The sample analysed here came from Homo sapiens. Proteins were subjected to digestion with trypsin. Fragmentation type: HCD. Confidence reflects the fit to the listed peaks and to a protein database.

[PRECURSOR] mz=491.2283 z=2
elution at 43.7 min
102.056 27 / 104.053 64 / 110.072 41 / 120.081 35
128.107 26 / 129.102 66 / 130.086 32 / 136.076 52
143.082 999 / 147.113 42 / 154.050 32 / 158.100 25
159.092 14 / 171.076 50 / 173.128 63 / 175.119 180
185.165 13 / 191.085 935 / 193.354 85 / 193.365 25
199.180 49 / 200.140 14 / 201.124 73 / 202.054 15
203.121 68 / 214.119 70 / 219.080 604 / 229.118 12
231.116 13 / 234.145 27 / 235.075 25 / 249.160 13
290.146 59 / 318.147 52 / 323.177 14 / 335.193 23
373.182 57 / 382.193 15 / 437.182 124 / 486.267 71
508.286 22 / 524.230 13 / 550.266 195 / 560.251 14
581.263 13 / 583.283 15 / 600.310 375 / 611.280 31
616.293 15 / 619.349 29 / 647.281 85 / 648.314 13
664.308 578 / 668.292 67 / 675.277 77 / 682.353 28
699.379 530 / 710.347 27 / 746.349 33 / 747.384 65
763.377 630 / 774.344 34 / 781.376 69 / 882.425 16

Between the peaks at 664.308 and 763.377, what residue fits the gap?
They sit 99.069 apart, and that matches valine (V) (residue mass 99.068).

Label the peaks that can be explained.
175.119 is y1; 290.146 is y2; 437.182 is y3; 550.266 is y4; 664.308 is y5; 763.377 is y6; 382.193 is y6++; 219.080 is b2; 318.147 is b3; 373.182 is y3-CH4SO; 486.267 is y4-CH4SO; 600.310 is y5-CH4SO; 647.281 is y5-NH3; 699.379 is y6-CH4SO; 746.349 is y6-NH3; 191.085 is a2; 203.121 is internal MV-CO; 214.119 is internal VN; 231.116 is internal MV; 104.053 is imm. M

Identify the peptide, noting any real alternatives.
1. SMVNLM(ox)DR	99%

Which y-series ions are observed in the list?
y1, y2, y3, y4, y5 and y6.

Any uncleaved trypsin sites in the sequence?
Count: 0.

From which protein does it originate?
Calpain-1 catalytic subunit (CAPN1, P07384), residues 592 to 599.

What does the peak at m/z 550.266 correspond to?
m/z 550.266 represents y4, namely the last 4 residues (LMDR), charge 1+.